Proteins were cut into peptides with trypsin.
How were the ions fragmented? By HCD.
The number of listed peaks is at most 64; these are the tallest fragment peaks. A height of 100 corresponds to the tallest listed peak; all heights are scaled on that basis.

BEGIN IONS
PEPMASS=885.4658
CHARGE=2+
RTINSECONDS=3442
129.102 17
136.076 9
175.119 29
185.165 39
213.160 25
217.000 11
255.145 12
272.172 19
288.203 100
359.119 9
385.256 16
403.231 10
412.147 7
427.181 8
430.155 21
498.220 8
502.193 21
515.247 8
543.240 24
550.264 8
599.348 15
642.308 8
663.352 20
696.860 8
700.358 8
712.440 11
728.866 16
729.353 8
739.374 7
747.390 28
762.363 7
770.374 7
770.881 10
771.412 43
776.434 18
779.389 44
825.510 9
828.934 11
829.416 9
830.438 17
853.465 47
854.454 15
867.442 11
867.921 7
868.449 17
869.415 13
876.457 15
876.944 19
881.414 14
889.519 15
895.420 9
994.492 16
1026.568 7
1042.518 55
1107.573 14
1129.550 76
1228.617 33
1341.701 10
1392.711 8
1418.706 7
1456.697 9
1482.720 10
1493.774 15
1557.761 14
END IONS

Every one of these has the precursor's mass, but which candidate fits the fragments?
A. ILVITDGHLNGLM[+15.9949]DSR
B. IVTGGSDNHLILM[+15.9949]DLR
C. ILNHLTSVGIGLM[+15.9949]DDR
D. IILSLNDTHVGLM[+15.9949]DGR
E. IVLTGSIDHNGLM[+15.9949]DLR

Candidate B. b and y ions matched: 2 for A, 18 for B, 2 for C, 2 for D and 11 for E.

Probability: 0.99
Peak identities:
- y1, 175.12
- a2, 185.17
- b2, 213.16
- y2, 288.20
- y3, 403.23
- y4, 550.26
- y5-CH4SO, 599.35
- y5, 663.35
- y12^2+, 700.36
- y6-CH4SO, 712.44
- y13^2+, 728.87
- y14-CH4SO^2+, 747.39
- y14-H2O^2+, 770.37
- y14-NH3^2+, 770.88
- y6, 776.43
- y14^2+, 779.39
- y15^2+, 828.93
- precursor-CH4SO^2+, 853.47
- precursor-H2O^2+, 876.46
- precursor-NH3^2+, 876.94
- b9, 881.41
- y7, 889.52
- b10, 994.49
- y8, 1026.57
- b11, 1107.57
- b14, 1482.72
- y14-CH4SO, 1493.77
- y14, 1557.76